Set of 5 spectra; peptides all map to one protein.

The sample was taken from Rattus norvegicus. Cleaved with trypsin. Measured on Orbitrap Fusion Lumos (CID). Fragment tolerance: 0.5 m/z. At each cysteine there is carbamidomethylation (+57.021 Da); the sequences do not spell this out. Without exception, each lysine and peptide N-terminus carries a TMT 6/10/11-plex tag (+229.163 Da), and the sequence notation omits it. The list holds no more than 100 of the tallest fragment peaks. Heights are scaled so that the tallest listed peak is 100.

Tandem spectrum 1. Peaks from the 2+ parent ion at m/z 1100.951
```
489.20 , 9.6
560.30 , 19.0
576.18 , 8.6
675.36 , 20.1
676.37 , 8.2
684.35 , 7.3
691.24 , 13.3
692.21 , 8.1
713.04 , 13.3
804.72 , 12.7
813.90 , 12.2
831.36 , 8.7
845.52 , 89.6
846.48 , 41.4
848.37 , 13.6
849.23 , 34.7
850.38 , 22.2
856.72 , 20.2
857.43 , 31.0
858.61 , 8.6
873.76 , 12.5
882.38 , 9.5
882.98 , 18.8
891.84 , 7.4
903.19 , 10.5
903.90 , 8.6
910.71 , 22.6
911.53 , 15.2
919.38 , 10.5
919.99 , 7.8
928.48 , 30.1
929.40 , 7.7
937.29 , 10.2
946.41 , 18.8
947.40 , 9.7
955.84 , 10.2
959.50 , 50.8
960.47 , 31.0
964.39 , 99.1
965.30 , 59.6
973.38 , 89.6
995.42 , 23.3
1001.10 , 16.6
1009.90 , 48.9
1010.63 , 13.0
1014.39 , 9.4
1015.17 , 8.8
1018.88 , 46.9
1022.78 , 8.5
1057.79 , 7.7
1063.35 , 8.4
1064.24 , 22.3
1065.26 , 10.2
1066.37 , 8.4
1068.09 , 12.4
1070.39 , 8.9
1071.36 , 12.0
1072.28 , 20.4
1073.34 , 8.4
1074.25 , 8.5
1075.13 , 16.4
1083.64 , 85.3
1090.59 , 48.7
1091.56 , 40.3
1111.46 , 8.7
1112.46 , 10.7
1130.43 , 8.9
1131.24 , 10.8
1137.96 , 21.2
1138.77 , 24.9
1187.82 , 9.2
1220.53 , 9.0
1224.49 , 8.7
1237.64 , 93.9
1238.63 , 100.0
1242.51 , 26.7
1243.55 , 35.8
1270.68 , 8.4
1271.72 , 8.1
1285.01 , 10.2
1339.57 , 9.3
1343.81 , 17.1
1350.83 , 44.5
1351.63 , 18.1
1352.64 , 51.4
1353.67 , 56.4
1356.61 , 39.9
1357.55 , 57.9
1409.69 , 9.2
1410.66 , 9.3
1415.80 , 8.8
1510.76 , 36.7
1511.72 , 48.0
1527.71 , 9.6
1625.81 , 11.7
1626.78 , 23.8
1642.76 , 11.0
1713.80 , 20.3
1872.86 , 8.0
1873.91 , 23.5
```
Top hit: NSEDGLNMFDGTDSCYF [99%]
Peak labels:
y8	964.39
b9	1237.64
b6	845.52
y8 M+1	965.30
b10	1352.64
b7	959.50
b8	1090.59
b6 M+1	846.48
b8 M+1	1091.56
y11	1356.61
b12	1510.76
y7	849.23
b7 M+1	960.47
y10	1242.51
y7 M+1	850.38
b4	675.36
b3	560.30
y8-18	946.41
y5	691.24
b13	1625.81
y8-18 M+1	947.40
y3	489.20
b11 M+1	1410.66
y11-17	1339.57
b11	1409.69
b9-17	1220.53
y10-18	1224.49
y7-18	831.36
y9	1111.46
y4	576.18
b4 M+1	676.37
b15	1872.86

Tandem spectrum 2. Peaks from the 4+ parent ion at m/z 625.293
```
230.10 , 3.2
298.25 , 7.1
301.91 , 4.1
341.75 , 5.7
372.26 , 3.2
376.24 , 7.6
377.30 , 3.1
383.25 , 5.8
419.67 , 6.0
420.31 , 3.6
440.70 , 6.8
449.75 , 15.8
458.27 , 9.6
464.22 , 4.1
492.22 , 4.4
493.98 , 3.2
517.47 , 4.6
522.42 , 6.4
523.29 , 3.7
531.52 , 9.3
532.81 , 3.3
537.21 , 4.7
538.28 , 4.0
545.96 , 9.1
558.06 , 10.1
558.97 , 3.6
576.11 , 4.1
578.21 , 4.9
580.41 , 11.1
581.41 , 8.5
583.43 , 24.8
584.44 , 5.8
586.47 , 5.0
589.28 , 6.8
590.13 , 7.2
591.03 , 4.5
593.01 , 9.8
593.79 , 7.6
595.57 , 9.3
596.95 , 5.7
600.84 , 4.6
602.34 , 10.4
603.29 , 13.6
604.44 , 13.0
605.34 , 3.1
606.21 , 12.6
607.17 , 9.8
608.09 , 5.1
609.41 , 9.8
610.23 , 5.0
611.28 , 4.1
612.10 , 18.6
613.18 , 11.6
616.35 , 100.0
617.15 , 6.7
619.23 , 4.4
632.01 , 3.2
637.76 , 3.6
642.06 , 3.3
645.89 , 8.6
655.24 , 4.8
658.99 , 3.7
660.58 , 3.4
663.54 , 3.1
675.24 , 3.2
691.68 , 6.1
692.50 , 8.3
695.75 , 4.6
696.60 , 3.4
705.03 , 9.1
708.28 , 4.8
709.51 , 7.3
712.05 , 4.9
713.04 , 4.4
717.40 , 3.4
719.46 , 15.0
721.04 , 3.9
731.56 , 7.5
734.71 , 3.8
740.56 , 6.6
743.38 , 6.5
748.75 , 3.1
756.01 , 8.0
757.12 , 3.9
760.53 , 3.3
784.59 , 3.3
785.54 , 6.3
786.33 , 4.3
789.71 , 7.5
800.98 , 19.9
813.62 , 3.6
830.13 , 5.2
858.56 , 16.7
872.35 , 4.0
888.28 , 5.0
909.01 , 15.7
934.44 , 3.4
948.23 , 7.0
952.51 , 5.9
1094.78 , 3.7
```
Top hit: LDHSTDYFAEAFEHNGRPY [99%]
Peak labels:
y13^2	800.98
y14^2	858.56
b6^2	449.75
y15^2	909.01
y12^2 or y18^3	719.46
y5	606.21
b2	458.27
b7^2	531.52
y9^2	545.96
b10^2	705.03
y11^2	645.89
y6	743.38
y4	492.22
y7	872.35

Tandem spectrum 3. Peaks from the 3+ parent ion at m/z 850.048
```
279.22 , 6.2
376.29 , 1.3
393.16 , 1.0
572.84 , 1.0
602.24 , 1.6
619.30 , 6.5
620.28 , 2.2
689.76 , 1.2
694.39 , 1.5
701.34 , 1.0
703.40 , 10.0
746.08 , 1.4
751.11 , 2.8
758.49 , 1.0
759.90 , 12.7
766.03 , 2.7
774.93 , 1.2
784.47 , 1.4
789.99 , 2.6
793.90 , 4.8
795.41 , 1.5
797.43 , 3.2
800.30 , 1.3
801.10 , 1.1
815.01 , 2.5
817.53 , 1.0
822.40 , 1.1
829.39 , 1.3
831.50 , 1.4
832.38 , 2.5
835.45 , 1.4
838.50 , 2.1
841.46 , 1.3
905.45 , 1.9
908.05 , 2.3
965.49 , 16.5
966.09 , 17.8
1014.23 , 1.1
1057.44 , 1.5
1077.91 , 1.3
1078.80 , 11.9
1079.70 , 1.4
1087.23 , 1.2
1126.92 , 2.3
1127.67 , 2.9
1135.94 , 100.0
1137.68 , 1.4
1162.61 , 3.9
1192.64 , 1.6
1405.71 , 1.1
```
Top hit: ENNNVNYDWIHWDPENPY [99%]
Peak labels:
b16^2	1135.94
b13^2	965.49
b15^2	1078.80
y5	619.30
y2	279.22
b11^2	815.01
b12^2	908.05
y5 M+1	620.28

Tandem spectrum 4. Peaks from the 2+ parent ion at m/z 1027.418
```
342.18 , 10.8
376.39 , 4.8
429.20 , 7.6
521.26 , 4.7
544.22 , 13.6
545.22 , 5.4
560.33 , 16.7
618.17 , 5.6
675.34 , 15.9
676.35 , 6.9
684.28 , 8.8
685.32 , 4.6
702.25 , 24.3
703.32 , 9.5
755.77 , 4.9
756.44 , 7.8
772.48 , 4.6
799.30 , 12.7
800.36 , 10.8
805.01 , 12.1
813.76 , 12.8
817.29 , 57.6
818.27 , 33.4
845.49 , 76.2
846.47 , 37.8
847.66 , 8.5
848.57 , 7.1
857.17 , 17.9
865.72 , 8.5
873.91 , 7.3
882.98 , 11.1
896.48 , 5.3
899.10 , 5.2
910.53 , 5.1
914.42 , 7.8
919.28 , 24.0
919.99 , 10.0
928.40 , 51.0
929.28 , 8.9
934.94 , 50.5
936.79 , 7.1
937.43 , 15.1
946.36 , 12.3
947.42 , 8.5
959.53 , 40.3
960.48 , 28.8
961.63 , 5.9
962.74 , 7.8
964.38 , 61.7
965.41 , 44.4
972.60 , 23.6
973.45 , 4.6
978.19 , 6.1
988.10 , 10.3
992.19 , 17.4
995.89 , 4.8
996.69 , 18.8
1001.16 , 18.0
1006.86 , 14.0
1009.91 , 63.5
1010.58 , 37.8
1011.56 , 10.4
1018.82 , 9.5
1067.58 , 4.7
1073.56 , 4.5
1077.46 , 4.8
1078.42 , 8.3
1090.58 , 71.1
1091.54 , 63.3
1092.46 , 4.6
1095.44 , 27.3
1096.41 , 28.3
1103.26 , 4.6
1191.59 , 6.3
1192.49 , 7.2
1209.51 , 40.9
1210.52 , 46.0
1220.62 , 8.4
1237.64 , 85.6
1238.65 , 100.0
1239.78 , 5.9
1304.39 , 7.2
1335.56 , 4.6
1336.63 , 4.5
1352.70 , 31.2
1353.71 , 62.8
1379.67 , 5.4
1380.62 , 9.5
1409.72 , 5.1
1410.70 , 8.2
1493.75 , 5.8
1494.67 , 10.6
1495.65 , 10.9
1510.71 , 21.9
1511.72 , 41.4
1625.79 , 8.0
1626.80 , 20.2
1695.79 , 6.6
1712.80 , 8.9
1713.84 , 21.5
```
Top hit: NSEDGLNMFDGTDSCY [99%]
Peak labels:
b9	1237.64
b6	845.49
b8	1090.58
y8	964.38
y7	817.29
y8 M+1	965.41
y10	1209.51
b7	959.53
b6 M+1	846.47
y7 M+1	818.27
b10	1352.70
b7 M+1	960.48
y9	1095.44
y6	702.25
b12	1510.71
b3	560.33
b4	675.34
y4	544.22
y7-18	799.30
y8-18	946.36
y13 M+1	1495.65
y2	342.18
y13	1494.67
y6 M+1	703.32
b14	1712.80
y6-18	684.28
y8-18 M+1	947.42
b9-17	1220.62
b13	1625.79
y3	429.20
y10-17	1192.49
b4 M+1	676.35
b14-17	1695.79
y10-18	1191.59
b12-17	1493.75
y12	1379.67
y4 M+1	545.22
b11	1409.72
y9-18	1077.46
b10-17	1335.56
b10-17 M+1	1336.63
b8-17	1073.56

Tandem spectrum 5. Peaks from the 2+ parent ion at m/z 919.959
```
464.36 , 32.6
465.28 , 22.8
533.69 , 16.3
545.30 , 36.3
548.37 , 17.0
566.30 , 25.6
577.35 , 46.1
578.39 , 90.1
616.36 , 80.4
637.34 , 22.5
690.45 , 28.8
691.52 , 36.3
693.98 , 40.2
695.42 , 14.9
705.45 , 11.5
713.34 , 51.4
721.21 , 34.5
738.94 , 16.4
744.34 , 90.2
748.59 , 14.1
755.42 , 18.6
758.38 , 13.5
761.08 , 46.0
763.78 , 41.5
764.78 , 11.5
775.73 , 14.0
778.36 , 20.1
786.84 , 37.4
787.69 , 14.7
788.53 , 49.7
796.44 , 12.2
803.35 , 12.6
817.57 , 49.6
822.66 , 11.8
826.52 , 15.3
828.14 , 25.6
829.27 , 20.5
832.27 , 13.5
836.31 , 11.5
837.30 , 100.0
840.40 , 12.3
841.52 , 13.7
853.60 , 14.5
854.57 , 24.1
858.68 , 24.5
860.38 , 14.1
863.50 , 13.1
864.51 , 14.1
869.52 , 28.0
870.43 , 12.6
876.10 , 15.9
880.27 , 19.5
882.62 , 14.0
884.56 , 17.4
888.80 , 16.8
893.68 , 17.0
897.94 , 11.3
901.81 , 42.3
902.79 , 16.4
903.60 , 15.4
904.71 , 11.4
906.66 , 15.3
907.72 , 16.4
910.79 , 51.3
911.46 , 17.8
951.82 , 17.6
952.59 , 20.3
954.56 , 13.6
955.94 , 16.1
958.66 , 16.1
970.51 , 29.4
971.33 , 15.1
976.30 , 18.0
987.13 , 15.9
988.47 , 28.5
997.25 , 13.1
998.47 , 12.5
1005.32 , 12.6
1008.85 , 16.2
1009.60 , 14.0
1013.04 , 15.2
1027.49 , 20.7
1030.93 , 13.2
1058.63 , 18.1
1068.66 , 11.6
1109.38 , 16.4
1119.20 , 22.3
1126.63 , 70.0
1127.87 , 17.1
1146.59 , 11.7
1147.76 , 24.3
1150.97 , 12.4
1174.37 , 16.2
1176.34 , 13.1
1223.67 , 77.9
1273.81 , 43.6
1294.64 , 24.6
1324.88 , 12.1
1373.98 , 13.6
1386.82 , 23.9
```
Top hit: EWAPGAEGVFLTGEF [99%]
Peak labels:
b3	616.36
y12	1223.67
y11 or b9	1126.63
y6	713.34
p-18^2	910.79
b10	1273.81
b2	545.30
b7	970.51
y8	869.52
y5	566.30
y13	1294.64
b11	1386.82
b8	1027.49
b7 M+1	971.33
b4-18 or y6-18	695.42
b6	841.52
y8 M+1	870.43

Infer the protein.
1,4-alpha-glucan branching enzyme (Gbe1, A0A0G2JTB2).

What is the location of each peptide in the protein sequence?
EWAPGAEGVFLTGEF (90-104), ENNNVNYDWIHWDPENPY (167-184), NSEDGLNMFDGTDSCY (295-310), NSEDGLNMFDGTDSCYF (295-311), LDHSTDYFAEAFEHNGRPY (688-706).

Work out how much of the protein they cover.
Sequence coverage: 69/727 residues, 9%.